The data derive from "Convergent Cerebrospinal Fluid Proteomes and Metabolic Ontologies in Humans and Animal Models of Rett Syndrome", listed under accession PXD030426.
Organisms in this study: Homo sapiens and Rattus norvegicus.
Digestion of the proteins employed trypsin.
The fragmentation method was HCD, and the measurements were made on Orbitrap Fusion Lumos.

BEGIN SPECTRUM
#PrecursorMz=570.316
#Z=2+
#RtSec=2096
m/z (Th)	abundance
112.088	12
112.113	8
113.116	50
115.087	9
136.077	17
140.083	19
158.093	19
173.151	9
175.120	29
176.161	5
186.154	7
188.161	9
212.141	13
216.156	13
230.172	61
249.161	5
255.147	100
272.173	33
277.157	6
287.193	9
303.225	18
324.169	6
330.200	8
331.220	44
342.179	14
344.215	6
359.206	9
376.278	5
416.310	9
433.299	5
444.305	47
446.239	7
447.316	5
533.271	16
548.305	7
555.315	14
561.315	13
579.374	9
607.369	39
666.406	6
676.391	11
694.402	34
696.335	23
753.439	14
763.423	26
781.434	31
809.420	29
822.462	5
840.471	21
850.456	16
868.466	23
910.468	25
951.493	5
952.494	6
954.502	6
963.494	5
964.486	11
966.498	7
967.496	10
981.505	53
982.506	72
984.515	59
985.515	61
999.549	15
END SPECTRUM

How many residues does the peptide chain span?
8 residues long.

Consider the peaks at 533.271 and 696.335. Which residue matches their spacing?
Peak-to-peak difference 163.064; matches tyrosine (Y), residue mass 163.063.

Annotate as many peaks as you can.
  112.088 imm(R-NH3)
  136.077 imm(Y)
  158.093 y1-NH3
  175.120 y1
  230.172 intact tag
  249.161 internal-LY-CO
  255.147 y2-NH3
  272.173 y2
  277.157 internal-LY
  303.225 a1
  331.220 b1
  342.179 y3-NH3
  359.206 y3
  416.310 a2
  444.305 b2
  446.239 y4
  533.271 y5
  561.315 parent-H2O 2+
  579.374 a3
  607.369 b3
  666.406 a4
  676.391 b4-H2O
  694.402 b4
  696.335 y6
  753.439 a5
  763.423 b5-H2O
  781.434 b5
  809.420 y7
  840.471 a6
  850.456 b6-H2O
  868.466 b6

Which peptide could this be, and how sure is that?
(tmt)-TLYSSSPR
Estimated confidence: confident, 99%

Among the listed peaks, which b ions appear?
b1, b2, b3, b4, b5 and b6.